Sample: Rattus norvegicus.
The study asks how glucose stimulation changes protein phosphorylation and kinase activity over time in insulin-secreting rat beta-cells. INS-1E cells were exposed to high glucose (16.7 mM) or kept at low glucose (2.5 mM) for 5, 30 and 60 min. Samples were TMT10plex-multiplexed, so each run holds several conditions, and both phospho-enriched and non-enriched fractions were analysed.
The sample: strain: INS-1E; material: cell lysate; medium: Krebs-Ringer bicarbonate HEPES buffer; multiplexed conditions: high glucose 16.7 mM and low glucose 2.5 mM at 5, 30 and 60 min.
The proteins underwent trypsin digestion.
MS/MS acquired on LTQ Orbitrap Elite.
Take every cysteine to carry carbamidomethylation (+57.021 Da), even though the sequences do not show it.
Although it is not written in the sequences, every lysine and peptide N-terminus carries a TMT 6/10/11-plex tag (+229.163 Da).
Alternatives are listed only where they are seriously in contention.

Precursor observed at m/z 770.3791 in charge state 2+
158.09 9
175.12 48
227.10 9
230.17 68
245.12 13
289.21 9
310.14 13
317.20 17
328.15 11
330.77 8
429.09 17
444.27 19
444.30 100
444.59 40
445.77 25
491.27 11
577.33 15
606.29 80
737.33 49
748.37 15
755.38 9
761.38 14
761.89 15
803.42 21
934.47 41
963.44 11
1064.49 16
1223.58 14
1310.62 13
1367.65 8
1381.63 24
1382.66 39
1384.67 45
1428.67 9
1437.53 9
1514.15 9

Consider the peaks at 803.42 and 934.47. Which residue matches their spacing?
Between the peaks lies a gap of 131.05, matching methionine (M), for which the residue mass is 131.04.

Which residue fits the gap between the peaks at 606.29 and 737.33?
The gap is 131.04, which matches methionine (M), residue mass 131.04.

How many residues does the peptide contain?
A total of 12 residues.

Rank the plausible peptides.
SSSDMPETITSR (0.99)

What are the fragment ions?
y1-NH3 (158.09), y1 (175.12), internal PE (227.10), whole tag (230.17), y2-NH3 (245.12), a1 (289.21), internal PET-H2O (310.14), b1 (317.20), internal PET (328.15), b3 (491.27), y5 (577.33), b4 (606.29), b5 (737.33), y7 (803.42), y8 (934.47)

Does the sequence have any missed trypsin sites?
No missed sites.

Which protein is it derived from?
MCTS family member 2 (Hm13, A0A8I6A6G8), residues 62 to 73 (other genes whose proteins hold it: 1).

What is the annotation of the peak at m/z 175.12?
m/z 175.12: y1, the last residue (R), charge 1+.